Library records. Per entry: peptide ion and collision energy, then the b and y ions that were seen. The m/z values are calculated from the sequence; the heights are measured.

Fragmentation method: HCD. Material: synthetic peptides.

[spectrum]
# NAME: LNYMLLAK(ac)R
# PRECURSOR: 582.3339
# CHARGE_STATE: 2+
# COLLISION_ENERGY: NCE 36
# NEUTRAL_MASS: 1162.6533
#m/z INTENSITY label
175.119 47 y1
228.134 72 b2
345.224 6 y2
391.198 15 b3
416.262 40 y3
529.346 65 y4
642.430 100 y5
773.470 68 y6
936.534 77 y7
1050.576 16 y8

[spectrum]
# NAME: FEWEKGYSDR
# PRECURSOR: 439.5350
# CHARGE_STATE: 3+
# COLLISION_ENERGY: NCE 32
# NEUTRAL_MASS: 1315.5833
#m/z INTENSITY label
175.119 33 y1
277.118 15 b2
290.146 4 y2
360.671 5 b5^2
363.182 22 y6^2
377.178 25 y3
427.704 5 y7^2
463.198 1 b3
520.743 29 y8^2
540.241 15 y4
585.265 13 y9^2
597.263 100 y5
725.358 50 y6
854.400 32 y7

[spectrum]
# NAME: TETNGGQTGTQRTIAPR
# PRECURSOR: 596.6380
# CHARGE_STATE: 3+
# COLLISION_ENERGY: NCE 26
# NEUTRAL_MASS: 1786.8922
#m/z INTENSITY label
175.119 8 y1
231.098 29 b2
272.172 5 y2
332.145 4 b3
343.209 9 y3
357.224 1 y6^2
421.254 2 y7^2
456.293 2 y4
471.778 2 y8^2
500.288 14 y9^2
550.812 20 y10^2
557.341 3 y5
614.841 10 y11^2
643.352 21 y12^2
671.863 56 y13^2
728.884 45 y14^2
779.408 100 y15^2
843.930 4 y16^2

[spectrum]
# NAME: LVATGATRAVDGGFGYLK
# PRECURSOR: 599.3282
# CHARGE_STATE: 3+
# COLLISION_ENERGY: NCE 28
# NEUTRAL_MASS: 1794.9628
#m/z INTENSITY label
147.113 3 y1
213.160 18 b2
260.197 3 y2
284.197 3 b3
480.282 1 y4
642.341 1 y12^2
677.859 3 y13^2
706.370 14 y14^2
741.393 6 y7
756.894 21 y15^2
792.412 100 y16^2
841.947 9 y17^2
856.420 2 y8

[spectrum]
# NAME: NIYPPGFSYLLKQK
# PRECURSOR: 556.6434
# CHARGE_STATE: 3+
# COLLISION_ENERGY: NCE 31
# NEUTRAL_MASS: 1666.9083
#m/z INTENSITY label
147.113 3 y1
228.134 20 b2
275.171 5 y2
391.198 7 b3
403.266 3 y3
440.269 1 y7^2
516.350 3 y4
542.313 1 y9^2
590.840 24 y10^2
629.434 1 y5
639.366 100 y11^2
720.898 26 y12^2
792.498 1 y6
879.530 3 y7
1083.620 3 y9
1180.672 27 y10

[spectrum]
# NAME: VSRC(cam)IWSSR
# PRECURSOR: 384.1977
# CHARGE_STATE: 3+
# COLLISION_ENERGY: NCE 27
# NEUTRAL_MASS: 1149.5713
#m/z INTENSITY label
175.119 7 y1
187.108 1 b2
252.123 2 b4^2
262.151 6 y2
343.209 2 b3
349.183 49 y3
401.705 3 b6^2
482.743 9 y7^2
503.239 9 b4
526.259 100 y8^2
535.262 33 y4
616.324 16 b5
648.346 1 y5
808.377 2 y6

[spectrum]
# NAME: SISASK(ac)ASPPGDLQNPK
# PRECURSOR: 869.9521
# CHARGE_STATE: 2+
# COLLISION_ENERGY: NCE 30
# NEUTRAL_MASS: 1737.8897
#m/z INTENSITY label
147.113 2 y1
201.123 6 b2
244.166 8 y2
288.155 3 b3
358.208 5 y3
359.193 2 b4
446.225 2 b5
483.256 5 y9^2
486.267 3 y4
599.351 7 y5
616.330 2 b6
687.367 3 b7
771.400 3 y7
774.399 3 b8
868.452 14 y8
965.505 100 y9
1052.537 48 y10
1123.574 30 y11
1293.680 6 y12
1380.712 5 y13
1381.696 3 b14

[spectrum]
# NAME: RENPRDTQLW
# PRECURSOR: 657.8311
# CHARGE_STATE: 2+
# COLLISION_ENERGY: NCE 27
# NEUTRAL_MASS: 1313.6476
#m/z INTENSITY label
205.097 10 y1
286.151 5 b2
318.181 10 y2
327.178 4 b5^2
384.691 100 b6^2
400.194 8 b3
435.215 5 b7^2
499.244 6 b8^2
547.287 14 y4
555.786 28 b9^2
653.348 3 b5
768.375 18 b6
915.468 6 y7
1029.511 6 y8
1110.565 3 b9
1158.554 5 y9

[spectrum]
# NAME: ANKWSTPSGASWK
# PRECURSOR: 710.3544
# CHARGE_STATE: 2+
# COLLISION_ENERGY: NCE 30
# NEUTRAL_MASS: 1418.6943
#m/z INTENSITY label
147.113 30 y1
314.182 14 b3
333.192 25 y2
420.224 25 y3
465.227 4 b9^2
491.261 4 y4
500.262 14 b4
500.746 1 b10^2
548.283 12 y5
587.294 9 b5
635.315 9 y6
637.302 1 b12^2
688.341 27 b6
732.367 100 y7
833.415 42 y8
872.426 3 b8
920.447 80 y9
929.448 5 b9
1000.485 12 b10
1087.517 29 b11
1106.526 39 y10
1273.596 14 b12

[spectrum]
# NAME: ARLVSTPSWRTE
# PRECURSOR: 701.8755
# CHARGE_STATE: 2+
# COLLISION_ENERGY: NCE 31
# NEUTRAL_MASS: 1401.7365
#m/z INTENSITY label
148.060 6 y1
228.146 48 b2
249.108 32 y2
341.230 12 b3
405.209 8 y3
440.298 17 b4
527.330 13 b5
577.825 100 b10^2
591.289 10 y4
628.349 76 b11^2
775.373 65 y6
812.462 19 b8
876.421 22 y7
963.453 70 y8
998.542 19 b9
1062.521 36 y9
1175.605 55 y10